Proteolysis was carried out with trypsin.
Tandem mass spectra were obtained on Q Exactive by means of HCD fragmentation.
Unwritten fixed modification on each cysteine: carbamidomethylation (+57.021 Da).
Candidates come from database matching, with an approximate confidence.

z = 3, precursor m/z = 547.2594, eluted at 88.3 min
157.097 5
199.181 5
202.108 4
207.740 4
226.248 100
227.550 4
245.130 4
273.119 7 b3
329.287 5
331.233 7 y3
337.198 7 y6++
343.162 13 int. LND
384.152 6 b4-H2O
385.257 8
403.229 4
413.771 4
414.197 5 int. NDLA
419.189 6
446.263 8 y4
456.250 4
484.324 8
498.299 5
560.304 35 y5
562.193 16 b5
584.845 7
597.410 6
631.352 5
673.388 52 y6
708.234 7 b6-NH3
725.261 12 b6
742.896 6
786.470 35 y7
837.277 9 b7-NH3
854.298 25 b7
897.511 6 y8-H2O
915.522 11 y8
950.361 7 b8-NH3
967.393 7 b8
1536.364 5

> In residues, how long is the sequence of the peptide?
14 residues in total.

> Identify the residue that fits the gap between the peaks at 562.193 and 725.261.
Peak-to-peak difference 163.068; matches tyrosine (Y), residue mass 163.063.

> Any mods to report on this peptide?
No reportable modification.

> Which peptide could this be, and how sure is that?
TGNECYELLNDLAK, probability 99%

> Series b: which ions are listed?
b3, b5, b6, b7 and b8.

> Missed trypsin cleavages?
None.

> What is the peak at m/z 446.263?
What appears at m/z 446.263 is y4, namely the last 4 residues (DLAK), charge 1+.

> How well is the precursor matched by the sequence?
Theoretical m/z 547.2593; mass error +0.3 ppm.